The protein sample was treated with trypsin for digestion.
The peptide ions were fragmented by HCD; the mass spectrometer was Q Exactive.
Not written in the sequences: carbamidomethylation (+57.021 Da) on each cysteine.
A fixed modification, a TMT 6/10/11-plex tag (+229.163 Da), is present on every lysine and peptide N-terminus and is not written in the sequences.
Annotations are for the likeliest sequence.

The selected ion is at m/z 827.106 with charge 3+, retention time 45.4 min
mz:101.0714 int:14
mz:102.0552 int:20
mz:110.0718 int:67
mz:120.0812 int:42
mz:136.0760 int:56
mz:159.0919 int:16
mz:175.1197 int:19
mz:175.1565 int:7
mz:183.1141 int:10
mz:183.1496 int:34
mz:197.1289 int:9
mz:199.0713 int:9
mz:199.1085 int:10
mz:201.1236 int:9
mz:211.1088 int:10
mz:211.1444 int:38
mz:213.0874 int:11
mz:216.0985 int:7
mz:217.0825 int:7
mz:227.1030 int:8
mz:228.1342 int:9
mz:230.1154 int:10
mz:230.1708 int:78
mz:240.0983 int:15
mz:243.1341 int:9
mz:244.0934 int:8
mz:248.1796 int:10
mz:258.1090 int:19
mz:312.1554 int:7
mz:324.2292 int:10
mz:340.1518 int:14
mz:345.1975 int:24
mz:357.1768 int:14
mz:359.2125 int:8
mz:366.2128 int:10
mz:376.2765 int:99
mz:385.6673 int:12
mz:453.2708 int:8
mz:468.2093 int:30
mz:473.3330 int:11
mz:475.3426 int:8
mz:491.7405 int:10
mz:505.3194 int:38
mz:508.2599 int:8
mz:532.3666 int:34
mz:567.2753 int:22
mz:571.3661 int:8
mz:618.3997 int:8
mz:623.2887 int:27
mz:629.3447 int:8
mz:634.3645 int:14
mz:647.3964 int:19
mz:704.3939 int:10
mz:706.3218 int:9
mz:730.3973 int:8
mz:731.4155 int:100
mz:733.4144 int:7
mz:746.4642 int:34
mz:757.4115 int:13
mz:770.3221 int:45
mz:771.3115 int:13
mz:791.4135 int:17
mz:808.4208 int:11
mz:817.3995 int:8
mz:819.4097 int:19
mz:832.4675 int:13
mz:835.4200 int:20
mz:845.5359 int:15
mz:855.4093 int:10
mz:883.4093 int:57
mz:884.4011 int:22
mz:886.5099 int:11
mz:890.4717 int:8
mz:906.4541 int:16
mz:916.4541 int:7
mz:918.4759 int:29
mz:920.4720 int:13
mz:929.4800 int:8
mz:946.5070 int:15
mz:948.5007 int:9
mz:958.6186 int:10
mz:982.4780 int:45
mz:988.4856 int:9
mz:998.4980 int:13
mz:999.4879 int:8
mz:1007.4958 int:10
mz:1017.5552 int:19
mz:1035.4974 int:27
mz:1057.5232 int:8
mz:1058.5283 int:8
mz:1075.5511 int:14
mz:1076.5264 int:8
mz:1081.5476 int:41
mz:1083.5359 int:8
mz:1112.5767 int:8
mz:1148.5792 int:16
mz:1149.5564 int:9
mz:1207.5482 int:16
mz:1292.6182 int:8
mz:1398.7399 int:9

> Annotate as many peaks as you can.
102.06 = E immonium | 136.08 = Y immonium | 230.17 = whole tag | 324.23 = internal PII | 357.18 = internal IEN | 366.21 = y4(2+) | 376.28 = y1 | 453.27 = internal PIIE | 505.32 = y2 | 508.26 = b2 | 623.29 = b3 | 634.36 = y3 | 706.32 = b4-CH4SO | 731.42 = y4 | 770.32 = b4 | 819.41 = b5-CH4SO | 832.47 = y5 | 855.41 = a5 | 883.41 = b5 | 918.48 = b6-CH4SO | 929.48 = y6-NH3 | 946.51 = y6 | 982.48 = b6 | 1017.56 = b7-CH4SO | 1058.53 = y7-NH3 | 1075.55 = y7 | 1081.55 = b7

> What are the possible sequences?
{"YDDM[Oxidation]LVVPIIENTPEEK": "almost certain, 99%"}